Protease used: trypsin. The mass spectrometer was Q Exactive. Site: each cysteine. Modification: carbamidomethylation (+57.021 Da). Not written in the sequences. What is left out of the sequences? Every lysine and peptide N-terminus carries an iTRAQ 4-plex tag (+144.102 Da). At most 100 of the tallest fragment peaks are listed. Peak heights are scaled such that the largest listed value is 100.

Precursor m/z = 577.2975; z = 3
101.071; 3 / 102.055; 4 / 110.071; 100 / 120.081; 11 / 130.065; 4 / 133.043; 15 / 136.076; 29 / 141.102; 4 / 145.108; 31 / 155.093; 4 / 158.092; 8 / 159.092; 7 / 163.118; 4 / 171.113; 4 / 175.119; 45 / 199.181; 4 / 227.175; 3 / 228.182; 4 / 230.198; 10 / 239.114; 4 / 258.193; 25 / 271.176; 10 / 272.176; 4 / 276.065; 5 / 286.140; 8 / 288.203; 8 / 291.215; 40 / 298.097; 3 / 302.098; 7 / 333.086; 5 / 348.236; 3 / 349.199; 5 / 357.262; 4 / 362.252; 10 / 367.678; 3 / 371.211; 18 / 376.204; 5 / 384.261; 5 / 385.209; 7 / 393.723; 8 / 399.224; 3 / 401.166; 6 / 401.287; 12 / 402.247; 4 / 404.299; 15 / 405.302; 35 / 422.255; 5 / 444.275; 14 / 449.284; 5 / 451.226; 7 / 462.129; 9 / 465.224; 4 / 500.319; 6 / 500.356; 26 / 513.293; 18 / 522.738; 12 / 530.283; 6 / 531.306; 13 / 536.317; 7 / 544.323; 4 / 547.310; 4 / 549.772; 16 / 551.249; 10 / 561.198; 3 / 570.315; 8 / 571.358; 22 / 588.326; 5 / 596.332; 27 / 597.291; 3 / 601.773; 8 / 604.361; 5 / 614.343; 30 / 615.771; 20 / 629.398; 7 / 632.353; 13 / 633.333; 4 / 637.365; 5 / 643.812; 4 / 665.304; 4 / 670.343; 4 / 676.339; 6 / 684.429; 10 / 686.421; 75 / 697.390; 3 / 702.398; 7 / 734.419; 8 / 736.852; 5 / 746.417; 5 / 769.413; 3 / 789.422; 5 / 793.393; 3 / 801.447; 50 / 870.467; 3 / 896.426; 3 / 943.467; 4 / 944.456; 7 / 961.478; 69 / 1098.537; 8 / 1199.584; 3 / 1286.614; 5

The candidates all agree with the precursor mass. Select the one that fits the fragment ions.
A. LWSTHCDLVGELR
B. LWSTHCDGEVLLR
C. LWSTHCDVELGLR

B

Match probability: 0.99
Fragment assignments: [(102.055, "E immonium"), (110.071, "H immonium"), (133.043, "C(cam) immonium"), (145.108, "cleaved tag"), (158.092, "y1-NH3"), (159.092, "W immonium"), (175.119, "y1"), (199.181, "internal-LL-CO"), (227.175, "internal-LL"), (230.198, "a1"), (239.114, "internal-TH"), (258.193, "b1"), (271.176, "y2-NH3"), (276.065, "internal-CD"), (286.140, "internal-GEV"), (288.203, "y2"), (298.097, "internal-HC"), (302.098, "internal-DGE"), (333.086, "internal-CDG"), (376.204, "b5-H2O 2+"), (384.261, "y3-NH3"), (385.209, "b5 2+"), (399.224, "internal-GEVL"), (401.166, "internal-DGEV"), (401.287, "y3"), (444.275, "b2"), (462.129, "internal-CDGE"), (465.224, "b6 2+"), (500.356, "y4"), (513.293, "b3-H2O"), (522.738, "b7 2+"), (531.306, "b3"), (549.772, "y9 2+"), (551.249, "b8 2+"), (604.361, "a4"), (614.343, "b4-H2O"), (615.771, "b9 2+"), (629.398, "y5"), (632.353, "b4"), (643.812, "y11 2+"), (665.304, "b10 2+"), (686.421, "y6"), (736.852, "y12 2+"), (769.413, "b5"), (801.447, "y7"), (943.467, "y8-H2O"), (944.456, "y8-NH3"), (961.478, "y8"), (1098.537, "y9"), (1199.584, "y10"), (1286.614, "y11")]